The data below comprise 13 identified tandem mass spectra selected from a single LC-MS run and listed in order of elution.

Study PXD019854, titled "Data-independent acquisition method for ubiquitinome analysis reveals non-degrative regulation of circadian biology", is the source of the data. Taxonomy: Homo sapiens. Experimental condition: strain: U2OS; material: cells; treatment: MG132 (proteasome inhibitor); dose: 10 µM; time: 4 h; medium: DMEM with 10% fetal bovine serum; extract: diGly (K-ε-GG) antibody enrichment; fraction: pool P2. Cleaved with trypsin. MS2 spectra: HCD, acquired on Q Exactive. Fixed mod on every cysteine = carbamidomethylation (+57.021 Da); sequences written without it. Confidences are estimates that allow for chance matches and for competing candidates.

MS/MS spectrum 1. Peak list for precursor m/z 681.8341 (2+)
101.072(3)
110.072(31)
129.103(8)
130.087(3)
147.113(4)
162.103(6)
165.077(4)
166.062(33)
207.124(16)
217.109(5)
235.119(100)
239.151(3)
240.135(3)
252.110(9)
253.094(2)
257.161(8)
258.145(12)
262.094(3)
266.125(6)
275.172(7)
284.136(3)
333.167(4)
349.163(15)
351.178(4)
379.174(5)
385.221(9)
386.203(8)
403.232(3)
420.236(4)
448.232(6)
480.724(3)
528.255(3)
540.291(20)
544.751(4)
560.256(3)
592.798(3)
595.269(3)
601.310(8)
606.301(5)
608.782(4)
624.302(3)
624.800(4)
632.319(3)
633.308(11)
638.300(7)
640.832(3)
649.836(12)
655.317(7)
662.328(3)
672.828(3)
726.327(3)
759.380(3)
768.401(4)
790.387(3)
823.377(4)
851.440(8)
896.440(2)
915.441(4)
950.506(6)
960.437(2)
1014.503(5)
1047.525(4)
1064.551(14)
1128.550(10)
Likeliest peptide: PHNVM[Oxidation]IDHQQK (confident)
Fragment annotation: 235.119 (b2), 110.072 (imm(H)), 540.291 (y4), 207.124 (a2), 349.163 (b3), 1064.551 (y9-CH4SO), 258.145 (y2-NH3), 649.836 (prec-CH4SO²⁺), 633.308 (y10²⁺), 1128.550 (y9), 385.221 (y3-H2O), 252.110 (int HN), 601.310 (y10-CH4SO²⁺), 257.161 (y2-H2O), 851.440 (y7-CH4SO), 386.203 (y3-NH3), 129.103 (y1-H2O), 655.317 (y5), 275.172 (y2), 448.232 (b4), 266.125 (int HQ), 950.506 (y8-CH4SO), 217.109 (b2-H2O), 1014.503 (y8), 147.113 (y1), 823.377 (b7), 608.782 (b10²⁺), 420.236 (a4), 544.751 (b9²⁺), 915.441 (y7), 768.401 (y6), 351.178 (int HNV), 624.800 (y10-NH3²⁺), 672.828 (prec-H2O²⁺), 101.072 (imm(Q)), 403.232 (y3), 480.724 (b8²⁺), 595.269 (b5), 624.302 (y10-H2O²⁺), 759.380 (b7-CH4SO), 130.087 (y1-NH3), 896.440 (b8-CH4SO), 960.437 (b8), 253.094 (int DH)

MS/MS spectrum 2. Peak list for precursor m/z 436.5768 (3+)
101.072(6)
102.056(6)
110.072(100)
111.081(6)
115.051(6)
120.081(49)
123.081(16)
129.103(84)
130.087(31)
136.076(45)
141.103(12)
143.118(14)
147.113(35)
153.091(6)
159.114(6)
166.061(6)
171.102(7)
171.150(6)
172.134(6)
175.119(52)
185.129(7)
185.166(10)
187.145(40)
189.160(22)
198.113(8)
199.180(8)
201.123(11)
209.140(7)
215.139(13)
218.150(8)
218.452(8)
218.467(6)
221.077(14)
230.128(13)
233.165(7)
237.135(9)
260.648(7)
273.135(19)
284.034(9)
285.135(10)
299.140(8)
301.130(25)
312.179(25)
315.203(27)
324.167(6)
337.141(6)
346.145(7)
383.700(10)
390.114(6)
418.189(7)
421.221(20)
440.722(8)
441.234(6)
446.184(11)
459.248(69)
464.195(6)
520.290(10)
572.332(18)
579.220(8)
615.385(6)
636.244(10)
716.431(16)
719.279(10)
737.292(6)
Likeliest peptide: PSVHVVM[Oxidation]NLPAK (confident)
Fragment annotation: 110.072 (imm(H)), 129.103 (y1-H2O), 147.113 (y1), 130.087 (y1-NH3), 315.203 (y3), 421.221 (b4), 201.123 (y2-NH3), 520.290 (b5), 383.700 (b7²⁺), 440.722 (b8²⁺), 218.150 (y2), 260.648 (b5²⁺), 324.167 (int SVH)

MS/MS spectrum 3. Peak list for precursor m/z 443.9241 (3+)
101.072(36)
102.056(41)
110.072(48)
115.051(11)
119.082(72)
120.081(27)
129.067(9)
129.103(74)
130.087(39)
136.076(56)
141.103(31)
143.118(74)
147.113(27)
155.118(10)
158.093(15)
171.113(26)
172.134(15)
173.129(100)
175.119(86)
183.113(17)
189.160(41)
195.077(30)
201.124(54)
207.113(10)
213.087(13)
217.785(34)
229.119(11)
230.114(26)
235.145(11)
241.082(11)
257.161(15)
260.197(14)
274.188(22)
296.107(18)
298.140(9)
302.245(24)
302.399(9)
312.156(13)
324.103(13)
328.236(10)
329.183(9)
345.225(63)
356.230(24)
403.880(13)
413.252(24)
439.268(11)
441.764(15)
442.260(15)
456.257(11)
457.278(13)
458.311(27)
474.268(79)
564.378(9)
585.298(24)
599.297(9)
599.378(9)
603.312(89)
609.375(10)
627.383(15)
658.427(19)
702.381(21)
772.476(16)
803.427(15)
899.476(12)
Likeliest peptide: GLK[GG]LTVEEAVR with an M+1 precursor (confident)
Fragment annotation: 603.312 (y5), 175.119 (y1), 474.268 (y4), 143.118 (a2), 345.225 (y3), 102.056 (imm(E)), 171.113 (b2), 413.252 (b3), 585.298 (y5-H2O), 274.188 (y2), 702.381 (y6), 158.093 (y1-NH3), 627.383 (b5), 803.427 (y7), 257.161 (y2-NH3), 457.278 (int K[GG]LT), 456.257 (y4-H2O), 439.268 (int K[GG]LT-H2O), 609.375 (b5-H2O)

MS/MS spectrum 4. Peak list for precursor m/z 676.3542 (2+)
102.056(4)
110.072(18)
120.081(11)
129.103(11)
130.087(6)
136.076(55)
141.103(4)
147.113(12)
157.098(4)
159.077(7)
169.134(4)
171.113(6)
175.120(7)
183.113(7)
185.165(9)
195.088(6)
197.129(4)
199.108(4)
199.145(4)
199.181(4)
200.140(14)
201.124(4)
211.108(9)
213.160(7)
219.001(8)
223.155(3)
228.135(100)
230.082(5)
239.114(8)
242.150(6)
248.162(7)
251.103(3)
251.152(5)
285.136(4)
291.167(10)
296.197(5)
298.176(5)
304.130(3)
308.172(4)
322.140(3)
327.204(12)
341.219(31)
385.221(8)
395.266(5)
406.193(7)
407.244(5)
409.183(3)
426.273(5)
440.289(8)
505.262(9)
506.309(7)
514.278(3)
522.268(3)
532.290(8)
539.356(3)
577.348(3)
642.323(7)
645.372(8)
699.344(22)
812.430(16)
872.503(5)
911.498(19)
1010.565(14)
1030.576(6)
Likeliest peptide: TGYSANIIFHTK (confident)
Fragment annotation: 136.076 (imm(Y)), 341.219 (int NII), 110.072 (imm(H)), 147.113 (y1), 120.081 (imm(F)), 129.103 (y1-H2O), 385.221 (y3), 532.290 (y4), 645.372 (y5), 159.077 (b2), 248.162 (y2), 130.087 (y1-NH3), 1030.576 (y9), 872.503 (y7), 304.130 (b3-H2O), 514.278 (y4-H2O), 322.140 (b3)

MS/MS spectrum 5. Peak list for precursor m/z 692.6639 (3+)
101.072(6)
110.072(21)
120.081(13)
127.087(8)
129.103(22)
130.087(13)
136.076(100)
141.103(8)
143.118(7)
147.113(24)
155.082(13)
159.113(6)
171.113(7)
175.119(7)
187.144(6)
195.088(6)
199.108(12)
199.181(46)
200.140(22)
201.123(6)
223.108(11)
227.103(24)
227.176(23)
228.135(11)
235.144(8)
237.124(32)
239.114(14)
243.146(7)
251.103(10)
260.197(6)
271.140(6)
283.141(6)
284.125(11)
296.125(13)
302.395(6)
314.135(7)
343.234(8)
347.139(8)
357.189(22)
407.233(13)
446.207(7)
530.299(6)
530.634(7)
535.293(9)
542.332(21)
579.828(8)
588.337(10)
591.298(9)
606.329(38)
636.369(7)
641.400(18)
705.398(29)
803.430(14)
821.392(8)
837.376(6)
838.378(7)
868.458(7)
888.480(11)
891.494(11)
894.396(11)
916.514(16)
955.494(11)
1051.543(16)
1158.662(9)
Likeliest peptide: NK[GG]TDYTGPESYVAQM[Oxidation]IK with an M+1 precursor (confident)
Fragment annotation: 136.076 (imm(Y)), 606.329 (y5), 705.398 (y6), 147.113 (y1), 357.189 (b2), 129.103 (y1-H2O), 542.332 (y5-CH4SO), 641.400 (y6-CH4SO), 296.125 (int PES-H2O), 130.087 (y1-NH3), 407.233 (y3), 284.125 (int GPE), 894.396 (b7), 955.494 (y8), 891.494 (y8-CH4SO), 591.298 (y10²⁺), 535.293 (y4), 343.234 (y3-CH4SO), 347.139 (int AQM[Oxidation]), 314.135 (int PES), 868.458 (y7), 446.207 (int VAQM[Oxidation]), 838.378 (b6 iso1), 260.197 (y2), 101.072 (imm(Q)), 837.376 (b6)

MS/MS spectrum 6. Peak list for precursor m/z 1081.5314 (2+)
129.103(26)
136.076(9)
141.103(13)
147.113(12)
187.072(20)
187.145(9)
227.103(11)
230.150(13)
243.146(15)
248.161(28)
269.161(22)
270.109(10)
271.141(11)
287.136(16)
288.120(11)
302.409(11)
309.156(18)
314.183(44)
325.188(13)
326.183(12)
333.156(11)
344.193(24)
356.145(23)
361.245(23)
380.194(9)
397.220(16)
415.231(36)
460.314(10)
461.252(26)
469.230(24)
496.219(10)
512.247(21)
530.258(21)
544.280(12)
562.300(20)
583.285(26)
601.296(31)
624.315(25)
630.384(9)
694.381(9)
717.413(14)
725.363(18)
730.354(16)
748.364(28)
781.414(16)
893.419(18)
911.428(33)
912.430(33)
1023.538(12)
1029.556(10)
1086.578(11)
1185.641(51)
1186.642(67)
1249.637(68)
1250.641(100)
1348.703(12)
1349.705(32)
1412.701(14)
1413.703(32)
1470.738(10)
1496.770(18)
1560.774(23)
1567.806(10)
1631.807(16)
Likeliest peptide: GETK[GG]AFYPEEISSM[Oxidation]VLTK with an M+2 precursor (confident)
Fragment annotation: 1250.641 (y11 iso1), 1249.637 (y11), 1186.642 (y11-CH4SO iso1), 1185.641 (y11-CH4SO), 415.231 (int TK[GG]A), 912.430 (b7 iso1), 911.428 (b7), 1413.703 (y12 iso1), 1349.705 (y12-CH4SO iso1), 601.296 (b5), 248.161 (y2), 748.364 (b6), 583.285 (b5-H2O), 461.252 (int K[GG]AF), 129.103 (y1-H2O), 624.315 (int K[GG]AFY), 469.230 (int PEEI), 356.145 (int PEE), 361.245 (y3), 512.247 (b4-H2O), 530.258 (b4), 562.300 (int TK[GG]AF), 187.072 (b2), 893.419 (b7-H2O), 730.354 (b6-H2O), 781.414 (y7), 397.220 (int TK[GG]A-H2O), 717.413 (y7-CH4SO), 1412.701 (y12), 230.150 (y2-H2O), 147.113 (y1), 1348.703 (y12-CH4SO), 1023.538 (y9), 288.120 (b3), 460.314 (y4), 270.109 (b3-H2O), 630.384 (y6-CH4SO), 136.076 (imm(Y)), 694.381 (y6)

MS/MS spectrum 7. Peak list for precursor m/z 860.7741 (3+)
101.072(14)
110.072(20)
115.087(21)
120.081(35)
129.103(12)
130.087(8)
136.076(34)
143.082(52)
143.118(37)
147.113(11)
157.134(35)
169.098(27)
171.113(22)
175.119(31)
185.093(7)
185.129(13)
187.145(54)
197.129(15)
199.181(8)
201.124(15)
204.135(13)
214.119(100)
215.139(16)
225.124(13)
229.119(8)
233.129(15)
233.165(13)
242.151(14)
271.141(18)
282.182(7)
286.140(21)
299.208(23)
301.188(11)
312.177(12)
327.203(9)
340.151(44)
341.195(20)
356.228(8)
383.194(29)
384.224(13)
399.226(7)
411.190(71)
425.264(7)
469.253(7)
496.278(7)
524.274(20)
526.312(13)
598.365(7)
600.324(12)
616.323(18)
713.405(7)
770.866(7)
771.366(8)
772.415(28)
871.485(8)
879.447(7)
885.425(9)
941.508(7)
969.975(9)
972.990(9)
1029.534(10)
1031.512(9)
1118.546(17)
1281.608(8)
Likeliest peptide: AK[GG]AAAIGIDLGTTYSCVGVFQHGK with an M+2 precursor (confident)
Fragment annotation: 214.119 (int AAA), 120.081 (imm(F)), 136.076 (imm(Y)), 772.415 (y7), 286.140 (int GID), 341.195 (y3), 110.072 (imm(H)), 616.323 (y5), 1118.546 (y10), 242.151 (int AIG), 101.072 (imm(Q)), 204.135 (y2), 129.103 (y1-H2O), 312.177 (b6-NH3²⁺), 147.113 (y1), 327.203 (int AAAI), 1031.512 (y9), 969.975 (y18²⁺), 972.990 (b19-H2O²⁺), 1281.608 (y11), 130.087 (y1-NH3), 771.366 (y14²⁺ iso1), 871.485 (y8), 770.866 (y14²⁺), 469.253 (y4), 399.226 (int IGID)

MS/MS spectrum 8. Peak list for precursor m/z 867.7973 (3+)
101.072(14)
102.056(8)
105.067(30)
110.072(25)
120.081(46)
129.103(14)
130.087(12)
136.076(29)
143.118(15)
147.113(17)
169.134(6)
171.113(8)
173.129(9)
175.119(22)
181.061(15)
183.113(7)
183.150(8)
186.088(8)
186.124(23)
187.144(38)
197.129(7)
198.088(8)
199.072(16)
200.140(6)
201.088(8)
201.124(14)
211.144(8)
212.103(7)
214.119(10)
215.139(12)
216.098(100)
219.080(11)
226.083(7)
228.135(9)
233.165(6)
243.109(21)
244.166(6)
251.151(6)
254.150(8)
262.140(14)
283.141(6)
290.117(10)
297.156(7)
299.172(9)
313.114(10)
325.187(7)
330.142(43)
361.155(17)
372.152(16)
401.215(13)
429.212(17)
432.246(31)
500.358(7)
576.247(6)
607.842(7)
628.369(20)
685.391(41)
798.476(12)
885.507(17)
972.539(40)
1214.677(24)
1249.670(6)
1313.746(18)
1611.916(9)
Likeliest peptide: SQNVM[Oxidation]AAASIANIVK[GG]SSLGPVGLDK with an M+1 precursor (confident)
Fragment annotation: 216.098 (b2), 330.142 (b3), 685.391 (y7), 972.539 (y10), 432.246 (y4), 1214.677 (y11), 186.124 (int NV-CO), 243.109 (int QN), 628.369 (y6), 1313.746 (y12), 885.507 (y9), 429.212 (b4), 147.113 (y1), 361.155 (int NVM[Oxidation]), 199.072 (b2-NH3), 143.118 (int LG-CO), 129.103 (y1-H2O), 201.124 (int SI), 101.072 (imm(Q)), 262.140 (y2), 401.215 (a4), 130.087 (y1-NH3), 798.476 (y8), 219.080 (int M[Oxidation]A), 214.119 (int NV), 290.117 (int M[Oxidation]AA), 313.114 (b3-NH3), 299.172 (int IAN), 228.135 (int NI), 1611.916 (y15), 173.129 (int SI-CO), 254.150 (int GPV), 186.088 (int AN), 171.113 (int LG), 198.088 (b2-H2O), 607.842 (y11²⁺), 183.113 (int SI-H2O), 197.129 (int PV), 200.140 (int NI-CO), 169.134 (int PV-CO), 576.247 (b5)

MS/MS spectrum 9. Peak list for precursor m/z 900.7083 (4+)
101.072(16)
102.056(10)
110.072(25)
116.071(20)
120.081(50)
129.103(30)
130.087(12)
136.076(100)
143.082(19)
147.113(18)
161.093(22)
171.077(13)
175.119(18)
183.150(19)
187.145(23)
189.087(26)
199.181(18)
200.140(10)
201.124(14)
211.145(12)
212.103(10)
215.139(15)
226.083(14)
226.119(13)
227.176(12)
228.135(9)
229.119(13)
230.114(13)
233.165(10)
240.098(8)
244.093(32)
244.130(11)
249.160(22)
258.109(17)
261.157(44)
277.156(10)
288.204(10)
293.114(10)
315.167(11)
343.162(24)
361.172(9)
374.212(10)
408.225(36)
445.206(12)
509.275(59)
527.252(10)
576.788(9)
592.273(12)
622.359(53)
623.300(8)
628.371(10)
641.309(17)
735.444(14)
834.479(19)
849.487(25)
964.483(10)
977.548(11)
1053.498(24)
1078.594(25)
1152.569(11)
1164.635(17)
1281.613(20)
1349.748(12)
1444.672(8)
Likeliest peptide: STSLNDHLGQVEYIFSDK[GG]TGTLTQNILTFNK with an M+1 precursor (confident)
Fragment annotation: 136.076 (imm(Y)), 509.275 (y4), 622.359 (y5), 120.081 (imm(F)), 261.157 (y2), 408.225 (y3), 129.103 (y1-H2O), 189.087 (b2), 110.072 (imm(H)), 1078.594 (y9), 849.487 (y7), 1053.498 (b10), 343.162 (int LND), 187.145 (int TL-CO), 161.093 (a2), 249.160 (int YI-CO), 1281.613 (b12), 147.113 (y1), 199.181 (int IL-CO), 641.309 (b12²⁺), 258.109 (b3-H2O), 101.072 (imm(Q)), 215.139 (int TL), 735.444 (y6), 201.124 (int SL), 229.119 (int VE), 171.077 (b2-H2O), 230.114 (int TQ), 227.176 (int IL), 1349.748 (y12), 130.087 (y1-NH3), 592.273 (int FSDK[GG]), 445.206 (int SDK[GG]), 244.130 (y2-NH3), 1152.569 (b11), 977.548 (y8), 315.167 (int SLN), 102.056 (imm(E)), 293.114 (int EY), 212.103 (int TQ-H2O), 277.156 (int YI), 200.140 (int LN-CO), 527.252 (b10²⁺), 228.135 (int LN), 576.788 (b11²⁺), 1444.672 (b13)

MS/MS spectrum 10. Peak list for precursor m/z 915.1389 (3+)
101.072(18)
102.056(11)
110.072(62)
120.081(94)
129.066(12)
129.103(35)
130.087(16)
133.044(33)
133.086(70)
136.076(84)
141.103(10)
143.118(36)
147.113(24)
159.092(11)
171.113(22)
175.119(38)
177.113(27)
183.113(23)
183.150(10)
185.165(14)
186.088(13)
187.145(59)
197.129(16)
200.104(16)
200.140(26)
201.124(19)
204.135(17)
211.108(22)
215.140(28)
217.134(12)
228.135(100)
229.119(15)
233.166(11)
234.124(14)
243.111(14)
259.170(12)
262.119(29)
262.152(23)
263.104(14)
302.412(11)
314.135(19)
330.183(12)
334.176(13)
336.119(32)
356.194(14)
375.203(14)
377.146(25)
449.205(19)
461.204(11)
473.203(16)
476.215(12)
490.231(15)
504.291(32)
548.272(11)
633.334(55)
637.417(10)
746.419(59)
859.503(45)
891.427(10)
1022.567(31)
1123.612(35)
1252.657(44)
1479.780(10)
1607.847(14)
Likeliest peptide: INFDVN[Deamidated]GYIVGANIETYLLEK[GG]SR (fairly confident)
Fragment annotation: 228.135 (b2), 120.081 (imm(F)), 136.076 (imm(Y)), 746.419 (y5), 633.334 (y4), 859.503 (y6), 1252.657 (y9), 175.119 (y1), 1123.612 (y8), 336.119 (int N[Deamidated]GY), 504.291 (y3), 1022.567 (y7), 262.119 (int NF), 200.140 (a2), 377.146 (int NFD), 262.152 (y2), 211.108 (b2-NH3), 449.205 (int N[Deamidated]GYI), 101.072 (int GA-CO), 473.203 (b4-NH3), 490.231 (b4), 243.111 (int GAN), 1607.847 (y13), 356.194 (int GANI), 375.203 (b3), 263.104 (int FD), 234.124 (int NF-CO), 186.088 (int AN), 334.176 (int GYI), 129.066 (int GA), 476.215 (int NFDV), 102.056 (imm(E)), 1479.780 (y11)

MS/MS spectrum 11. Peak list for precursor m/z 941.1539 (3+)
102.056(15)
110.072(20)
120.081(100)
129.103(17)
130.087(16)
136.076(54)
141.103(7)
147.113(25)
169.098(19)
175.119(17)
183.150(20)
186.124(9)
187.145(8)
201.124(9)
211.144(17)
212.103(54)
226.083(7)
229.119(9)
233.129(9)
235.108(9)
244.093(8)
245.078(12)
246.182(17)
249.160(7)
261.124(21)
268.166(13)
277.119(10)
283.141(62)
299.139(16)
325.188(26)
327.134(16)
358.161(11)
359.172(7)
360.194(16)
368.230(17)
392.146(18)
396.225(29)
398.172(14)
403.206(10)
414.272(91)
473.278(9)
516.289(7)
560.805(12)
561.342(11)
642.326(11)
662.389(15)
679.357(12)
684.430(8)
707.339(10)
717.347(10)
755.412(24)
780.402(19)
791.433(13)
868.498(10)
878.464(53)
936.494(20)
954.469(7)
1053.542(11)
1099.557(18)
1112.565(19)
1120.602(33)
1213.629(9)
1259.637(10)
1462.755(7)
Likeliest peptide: IPNAPYVLEDFVENVK[GG]SETFPAVK with an M+1 precursor (confident)
Fragment annotation: 120.081 (imm(F)), 414.272 (y4), 283.141 (int PNA), 136.076 (imm(Y)), 212.103 (int PN), 878.464 (y8), 1120.602 (y9), 396.225 (b4), 325.188 (b3), 147.113 (y1), 755.412 (b7), 261.124 (int PY), 183.150 (a2), 1112.565 (b10), 169.098 (int AP), 392.146 (int EDF), 129.103 (y1-H2O), 246.182 (y2), 368.230 (a4), 211.144 (b2), 130.087 (y1-NH3), 360.194 (int PYV), 662.389 (y6), 102.056 (imm(E)), 791.433 (y7), 268.166 (int PAV), 245.078 (int ED), 560.805 (y9²⁺), 358.161 (int LED), 642.326 (int PNAPYV), 561.342 (y5), 868.498 (b8), 1259.637 (b11), 717.347 (int PYVLED), 201.124 (int VE-CO), 229.119 (int VE), 233.129 (int PY-CO), 473.278 (int PYVL), 244.093 (int EN), 1462.755 (y12), 141.103 (int AP-CO), 226.083 (int EN-H2O)

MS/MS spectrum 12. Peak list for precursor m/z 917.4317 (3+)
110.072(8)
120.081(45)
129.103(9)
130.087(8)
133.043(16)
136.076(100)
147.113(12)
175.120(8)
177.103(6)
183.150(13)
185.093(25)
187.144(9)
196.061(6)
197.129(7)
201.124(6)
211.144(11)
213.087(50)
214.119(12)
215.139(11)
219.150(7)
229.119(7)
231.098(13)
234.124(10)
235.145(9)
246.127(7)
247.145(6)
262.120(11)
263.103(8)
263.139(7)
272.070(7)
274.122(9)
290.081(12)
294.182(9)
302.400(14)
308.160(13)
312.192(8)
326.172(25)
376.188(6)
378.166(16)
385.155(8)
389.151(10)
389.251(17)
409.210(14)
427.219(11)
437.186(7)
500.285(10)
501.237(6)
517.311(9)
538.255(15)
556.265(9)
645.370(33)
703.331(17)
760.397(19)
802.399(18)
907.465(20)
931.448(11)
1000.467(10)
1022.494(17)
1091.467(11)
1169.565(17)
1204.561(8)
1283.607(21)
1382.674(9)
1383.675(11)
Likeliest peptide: DPITEFVECLYVNFDFDGAQK[GG]K with an M+1 precursor (confident)
Fragment annotation: 136.076 (imm(Y)), 213.087 (b2), 120.081 (imm(F)), 645.370 (y5), 185.093 (a2), 326.172 (b3), 1283.607 (y10), 907.465 (y7), 760.397 (y6), 802.399 (b7), 703.331 (b6), 1022.494 (y8), 1169.565 (y9), 389.251 (y2), 133.043 (imm(C(cam))), 378.166 (int TEF), 538.255 (b5-H2O), 409.210 (b4-H2O), 183.150 (int PI-CO), 231.098 (int TE), 308.160 (b3-H2O), 147.113 (y1), 214.119 (int VN), 290.081 (int EC), 262.120 (int NF), 1383.675 (y11 iso1), 211.144 (int PI), 215.139 (int IT), 427.219 (b4), 1091.467 (b9), 931.448 (b8), 234.124 (int NF-CO), 389.151 (int VEC), 500.285 (y3-NH3), 556.265 (b5), 1382.674 (y11), 187.144 (int IT-CO), 517.311 (y3), 274.122 (int CL), 129.103 (y1-H2O), 235.145 (int YV-CO), 294.182 (int PIT-H2O), 312.192 (int PIT), 263.103 (int FD), 1204.561 (b10), 130.087 (y1-NH3), 272.070 (int EC-H2O), 229.119 (int VE), 437.186 (int CLY), 197.129 (int IT-H2O), 219.150 (int FV-CO), 246.127 (int CL-CO), 263.139 (int YV), 376.188 (int EFV), 201.124 (int VE-CO), 247.145 (int FV)

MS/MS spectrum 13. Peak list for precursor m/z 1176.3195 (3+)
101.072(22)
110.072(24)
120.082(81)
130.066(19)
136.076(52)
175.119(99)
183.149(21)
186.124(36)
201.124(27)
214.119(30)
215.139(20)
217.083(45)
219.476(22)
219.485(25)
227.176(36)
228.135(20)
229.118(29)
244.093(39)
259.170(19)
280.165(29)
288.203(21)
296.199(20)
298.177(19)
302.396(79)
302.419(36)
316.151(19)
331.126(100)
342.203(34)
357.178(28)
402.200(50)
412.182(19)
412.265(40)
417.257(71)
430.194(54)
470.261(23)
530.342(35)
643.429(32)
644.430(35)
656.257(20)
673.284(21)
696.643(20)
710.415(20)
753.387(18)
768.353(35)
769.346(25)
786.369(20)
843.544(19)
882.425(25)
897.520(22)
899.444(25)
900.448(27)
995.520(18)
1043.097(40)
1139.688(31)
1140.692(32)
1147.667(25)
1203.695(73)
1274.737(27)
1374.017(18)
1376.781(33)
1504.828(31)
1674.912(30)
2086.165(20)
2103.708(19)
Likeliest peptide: SENVQDLLLLDVTPLSLGIETAGGVM[Oxidation]TVLIK[GG]R with an M+2 precursor (confident)
Fragment annotation: 331.126 (b3), 175.119 (y1), 1203.695 (y10), 417.257 (y2), 430.194 (b4), 402.200 (a4), 217.083 (b2), 1043.097 (y19²⁺), 244.093 (int EN), 227.176 (int LL), 186.124 (int NV-CO), 530.342 (y3), 768.353 (b7-H2O), 644.430 (y4 iso1), 342.203 (int DLL), 1140.692 (y10-CH4SO iso1), 643.429 (y4), 1504.828 (y13), 1139.688 (y10-CH4SO), 1674.912 (y15), 214.119 (int NV), 280.165 (int VTP-H2O), 229.118 (int DL), 357.178 (int QDL), 1274.737 (y11), 900.448 (b8 iso1), 201.124 (int VT), 769.346 (b7-NH3), 899.444 (b8), 882.425 (b8-NH3), 470.261 (int QDLL), 101.072 (imm(Q)), 673.284 (b6), 786.369 (b7), 656.257 (b6-NH3), 228.135 (int VQ), 412.182 (b4-H2O), 316.151 (int DVT), 298.177 (int VTP), 843.544 (y6), 995.520 (b9-NH3)